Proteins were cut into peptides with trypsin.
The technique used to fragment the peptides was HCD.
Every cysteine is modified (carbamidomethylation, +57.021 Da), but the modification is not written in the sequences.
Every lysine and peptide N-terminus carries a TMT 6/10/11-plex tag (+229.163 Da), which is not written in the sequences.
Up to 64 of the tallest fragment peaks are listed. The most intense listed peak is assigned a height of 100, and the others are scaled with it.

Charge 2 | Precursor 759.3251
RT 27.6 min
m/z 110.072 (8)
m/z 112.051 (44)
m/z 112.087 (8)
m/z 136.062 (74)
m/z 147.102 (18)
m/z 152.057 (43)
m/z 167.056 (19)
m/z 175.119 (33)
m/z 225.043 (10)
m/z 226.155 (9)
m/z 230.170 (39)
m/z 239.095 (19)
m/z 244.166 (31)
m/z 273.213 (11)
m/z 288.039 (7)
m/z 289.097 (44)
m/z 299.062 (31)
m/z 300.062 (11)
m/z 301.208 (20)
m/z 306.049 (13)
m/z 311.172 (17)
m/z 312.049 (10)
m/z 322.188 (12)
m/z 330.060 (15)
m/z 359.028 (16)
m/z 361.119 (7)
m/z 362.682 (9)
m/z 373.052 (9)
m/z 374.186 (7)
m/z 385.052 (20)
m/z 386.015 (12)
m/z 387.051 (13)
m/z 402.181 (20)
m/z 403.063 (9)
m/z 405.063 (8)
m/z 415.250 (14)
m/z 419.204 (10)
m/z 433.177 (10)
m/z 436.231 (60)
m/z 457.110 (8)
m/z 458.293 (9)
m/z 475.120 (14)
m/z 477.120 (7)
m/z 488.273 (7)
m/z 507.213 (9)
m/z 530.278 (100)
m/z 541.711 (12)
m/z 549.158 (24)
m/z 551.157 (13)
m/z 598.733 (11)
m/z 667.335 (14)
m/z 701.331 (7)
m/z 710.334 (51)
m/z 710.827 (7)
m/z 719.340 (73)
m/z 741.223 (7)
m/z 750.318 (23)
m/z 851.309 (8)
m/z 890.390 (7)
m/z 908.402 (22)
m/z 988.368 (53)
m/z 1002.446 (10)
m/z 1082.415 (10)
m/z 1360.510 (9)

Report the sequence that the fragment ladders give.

The 2+ precursor ion, m/z 759.3251, has neutral mass 1516.636 Da.

Reading from the C-terminal end, the y series starts at water plus a proton (19.018):
y1 175.119: +156.101 = R
y2 322.188: +147.069 = F
y3 436.231: +114.043 = N
y 851.309: +415.078 = an unassigned stretch
y 988.368: +137.059 = H
End of the y ladder to MH+: 529.27 = a gap that fits H + Y, or N + W, after taking off the terminal +229.16 (order open)

b ladder (N-terminus first), start = proton (1.007):
b1 301.208: +300.201 = A with the terminal +229.16
b2 415.250: +114.042 = N
b3 530.278: +115.028 = D
b4 667.335: +137.057 = H
b 1082.415: +415.080 = an unassigned stretch
Last b ion to whole peptide (MH+, less water): 417.22 = an unassigned stretch

These steps get as far as ANDH[gap 415.080]NFR, leaving the gaps open.

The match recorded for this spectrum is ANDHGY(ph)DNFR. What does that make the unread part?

415.080: GY(ph)D, 415.078 by calculation
Its calculated mass is 1516.630 Da, and the precursor gives 1516.636.

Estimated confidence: high
Explained peaks: 110.07 (Imm-H); 112.09 (Imm-R-NH3); 175.12 (y1+); 230.17 (cleaved tag); 273.21 (a1+); 301.21 (b1+); 322.19 (y2+); 362.68 (b5++); 415.25 (b2+); 419.20 (y3-NH3+); 436.23 (y3+); 530.28 (b3+); 541.71 (b7++); 598.73 (b8++); 667.34 (b4+); 710.33 (precursor-H3PO4++); 750.32 (precursor-H2O++); 851.31 (y6+); 988.37 (y7+); 1082.42 (b7+)